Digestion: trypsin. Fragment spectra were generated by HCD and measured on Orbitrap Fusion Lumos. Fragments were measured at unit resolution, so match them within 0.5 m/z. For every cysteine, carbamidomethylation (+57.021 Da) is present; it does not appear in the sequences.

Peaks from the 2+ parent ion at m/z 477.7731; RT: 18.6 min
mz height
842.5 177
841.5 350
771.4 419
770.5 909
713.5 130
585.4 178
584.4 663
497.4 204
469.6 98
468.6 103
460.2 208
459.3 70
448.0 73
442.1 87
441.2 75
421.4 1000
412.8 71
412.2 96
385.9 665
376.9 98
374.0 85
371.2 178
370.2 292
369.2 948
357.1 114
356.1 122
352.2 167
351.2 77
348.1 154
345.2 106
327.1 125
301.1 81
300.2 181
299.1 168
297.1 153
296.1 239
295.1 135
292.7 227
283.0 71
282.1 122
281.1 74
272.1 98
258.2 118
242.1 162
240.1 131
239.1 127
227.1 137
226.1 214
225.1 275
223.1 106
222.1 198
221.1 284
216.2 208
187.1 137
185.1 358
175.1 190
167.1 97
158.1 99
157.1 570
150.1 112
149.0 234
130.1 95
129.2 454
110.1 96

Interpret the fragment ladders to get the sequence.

The neutral mass of the precursor (m/z 477.7731, 2+) is 953.532 Da.

From the C-terminus, the y series, with water plus one proton (19.018) as its origin:
y1 175.1: +156.1 = R
y2 272.1: +97.0 = P
y3 369.2: +97.1 = P
y4 497.4: +128.2 = K/Q
y5 584.4: +87.0 = S
y6 713.5: +129.1 = E
y7 770.5: +57.0 = G
y8 841.5: +71.0 = A
From the last y ion to the whole peptide (MH+): 113.0 = L/I

b ions: N-terminus first, starting mass one proton (1.007):
b2 185.1: +184.1 = a gap, perhaps A + L/I, or P + S
b3 242.1: +57.0 = G

The peptide in the match is LAGESKPPR, at 953.529 Da by calculation. Note that the steps do not separate L from I or K from Q.

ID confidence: 99%
Peak assignments: 157.1 = a2 | 167.1 = b2-H2O | 175.1 = y1 | 185.1 = b2 | 242.1 = b3 | 272.1 = y2 | 292.7 = y5^2+ | 351.2 = y3-H2O | 352.2 = y3-NH3 | 369.2 = y3 | 370.2 = y3 isotope | 385.9 = y7^2+ | 421.4 = y8^2+ | 441.2 = b5-NH3 | 468.6 = precursor-H2O^2+ | 497.4 = y4 | 584.4 = y5 | 585.4 = y5 isotope | 713.5 = y6 | 770.5 = y7 | 771.4 = y7 isotope | 841.5 = y8 | 842.5 = y8 isotope